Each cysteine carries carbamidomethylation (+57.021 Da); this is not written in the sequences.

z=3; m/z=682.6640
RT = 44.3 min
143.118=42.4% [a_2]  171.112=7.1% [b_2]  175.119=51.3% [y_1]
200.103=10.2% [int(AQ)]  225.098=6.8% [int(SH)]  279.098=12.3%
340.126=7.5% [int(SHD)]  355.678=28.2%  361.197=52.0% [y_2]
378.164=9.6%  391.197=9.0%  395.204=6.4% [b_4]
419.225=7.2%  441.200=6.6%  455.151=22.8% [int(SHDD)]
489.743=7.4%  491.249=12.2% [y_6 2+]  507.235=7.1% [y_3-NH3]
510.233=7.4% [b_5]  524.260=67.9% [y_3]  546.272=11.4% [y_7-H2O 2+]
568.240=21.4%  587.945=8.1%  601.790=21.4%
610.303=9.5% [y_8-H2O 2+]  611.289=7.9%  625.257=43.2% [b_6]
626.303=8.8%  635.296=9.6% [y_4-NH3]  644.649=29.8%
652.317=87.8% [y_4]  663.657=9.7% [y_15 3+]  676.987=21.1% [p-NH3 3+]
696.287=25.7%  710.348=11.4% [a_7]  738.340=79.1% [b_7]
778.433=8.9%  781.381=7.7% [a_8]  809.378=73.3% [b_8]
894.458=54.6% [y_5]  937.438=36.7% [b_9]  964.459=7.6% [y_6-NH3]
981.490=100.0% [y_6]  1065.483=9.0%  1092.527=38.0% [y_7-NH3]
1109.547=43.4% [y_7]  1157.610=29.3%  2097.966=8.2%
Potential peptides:
- GISHDDIAQQSK(gg)QYWR (99%)
PTMs: a diglycine remnant of ubiquitin on K12 | Molecular formula: C88H132N28O29 | Monoisotopic mass: 2044.9715 Da | Cleavages seen: 14 of 15 | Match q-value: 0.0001 | Organism: Mus musculus | Observed mass: 2044.970 Da | Order not fixed by the main ion series: S3-H4

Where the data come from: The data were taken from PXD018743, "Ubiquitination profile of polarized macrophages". The origin of the sample is Mus musculus. Recorded for this sample: material: macrophages; treatment: lipopolysaccharide; extract: K-ε-GG ubiquitin remnant peptide enrichment. The protease here was trypsin. MS2 spectra: HCD, acquired on Q Exactive.